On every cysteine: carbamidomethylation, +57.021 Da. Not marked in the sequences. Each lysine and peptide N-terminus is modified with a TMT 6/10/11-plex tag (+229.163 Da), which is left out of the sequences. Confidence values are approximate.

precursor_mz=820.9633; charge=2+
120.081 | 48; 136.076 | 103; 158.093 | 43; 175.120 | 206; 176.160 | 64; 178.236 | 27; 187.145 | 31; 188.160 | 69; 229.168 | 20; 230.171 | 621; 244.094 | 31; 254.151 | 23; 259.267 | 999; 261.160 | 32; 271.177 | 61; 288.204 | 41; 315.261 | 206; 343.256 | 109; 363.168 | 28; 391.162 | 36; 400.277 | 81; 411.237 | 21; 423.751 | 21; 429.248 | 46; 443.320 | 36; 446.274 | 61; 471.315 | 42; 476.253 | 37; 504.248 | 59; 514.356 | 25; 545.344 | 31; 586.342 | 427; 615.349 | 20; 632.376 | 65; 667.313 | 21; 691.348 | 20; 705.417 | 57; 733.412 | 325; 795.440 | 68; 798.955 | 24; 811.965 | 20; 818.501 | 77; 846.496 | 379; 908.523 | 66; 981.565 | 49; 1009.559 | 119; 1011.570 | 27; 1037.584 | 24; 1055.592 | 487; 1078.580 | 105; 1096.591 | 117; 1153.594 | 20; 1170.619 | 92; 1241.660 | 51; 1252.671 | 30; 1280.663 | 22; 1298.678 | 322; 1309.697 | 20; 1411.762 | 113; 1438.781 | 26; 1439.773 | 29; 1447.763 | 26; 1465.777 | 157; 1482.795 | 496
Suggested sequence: IGADFLYSVGTLR, probability 99%
Mods: only the fixed ones
Formula: C73[13C]4H122N17[15N]O21
Calculated monoisotopic mass: 1639.9136 Da
Intensity explained: 66%
Cleavages seen: 11 of 12
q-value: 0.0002
Taxon: Bacillus subtilis
Assignments: 120.081 = imm(F) | 136.076 = imm(Y) | 158.093 = y1-17 | 175.120 = y1 | 230.171 = whole tag | 244.094 = int GAD | 261.160 = int FL | 271.177 = y2-17 | 288.204 = y2 | 315.261 = a1 | 343.256 = b1 | 391.162 = int GADF | 400.277 = b2 | 429.248 = y4-17 | 443.320 = a3 | 446.274 = y4 | 471.315 = b3 | 545.344 = y5 | 586.342 = b4 | 615.349 = y6-17 | 632.376 = y6 | 705.417 = a5 | 733.412 = b5 | 795.440 = y7 | 811.965 = p-18^2 | 818.501 = a6 | 846.496 = b6 | 908.523 = y8 | 981.565 = a7 | 1009.559 = b7 | 1037.584 = y9-18 | 1055.592 = y9 | 1078.580 = b8-18 | 1096.591 = b8 | 1153.594 = y10-17 | 1170.619 = y10 | 1241.660 = y11 | 1280.663 = y12-18 | 1298.678 = y12

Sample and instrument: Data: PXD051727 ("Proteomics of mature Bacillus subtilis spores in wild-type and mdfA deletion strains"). Material from Bacillus subtilis PY79 was analysed. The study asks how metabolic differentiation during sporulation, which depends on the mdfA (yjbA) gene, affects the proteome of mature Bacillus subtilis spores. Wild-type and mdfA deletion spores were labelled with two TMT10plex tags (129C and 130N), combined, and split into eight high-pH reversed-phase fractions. Sample details: strain: PY79; material: mature spores; extract: high pH reversed-phase peptide fraction; fraction: 7. The proteins underwent trypsin digestion. Spectra were acquired on Orbitrap Fusion.